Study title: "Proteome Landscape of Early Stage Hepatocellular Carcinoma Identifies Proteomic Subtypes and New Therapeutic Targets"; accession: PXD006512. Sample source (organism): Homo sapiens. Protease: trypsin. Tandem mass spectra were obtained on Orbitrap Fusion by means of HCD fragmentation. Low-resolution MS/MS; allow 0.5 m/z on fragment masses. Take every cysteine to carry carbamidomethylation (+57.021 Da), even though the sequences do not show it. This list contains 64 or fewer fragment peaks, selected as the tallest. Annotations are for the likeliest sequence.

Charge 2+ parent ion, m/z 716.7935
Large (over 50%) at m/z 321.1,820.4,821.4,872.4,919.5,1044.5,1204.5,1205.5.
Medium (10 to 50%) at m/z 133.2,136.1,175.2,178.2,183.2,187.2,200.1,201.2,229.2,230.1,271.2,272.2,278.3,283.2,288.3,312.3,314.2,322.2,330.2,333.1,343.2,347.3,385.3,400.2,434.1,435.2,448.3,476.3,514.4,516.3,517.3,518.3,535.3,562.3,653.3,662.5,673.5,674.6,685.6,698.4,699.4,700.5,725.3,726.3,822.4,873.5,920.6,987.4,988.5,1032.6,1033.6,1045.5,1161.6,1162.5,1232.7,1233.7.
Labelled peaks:
175.2  y1+ +R
347.3  y3+ +GD
448.3  y4+ +T
562.3  y5+ +N
725.3  y6+ +Y
872.4  y7+ +F
987.4  y8+ +D
1044.5  y9+ +G
1204.5  y10+ +C
229.2  b2+ +VE
330.2  y3-NH3+
201.2  a2+
136.1  immonium Y
726.3  y6+ iso1
873.5  y7+ iso1
988.5  y8+ iso1
1045.5  y9+ iso1
1205.5  y10+ iso1
Putative peptide: VECGDFYNTGDR
Confidence: 99%
Explained intensity: 33% | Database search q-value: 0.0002 | Organism: Homo sapiens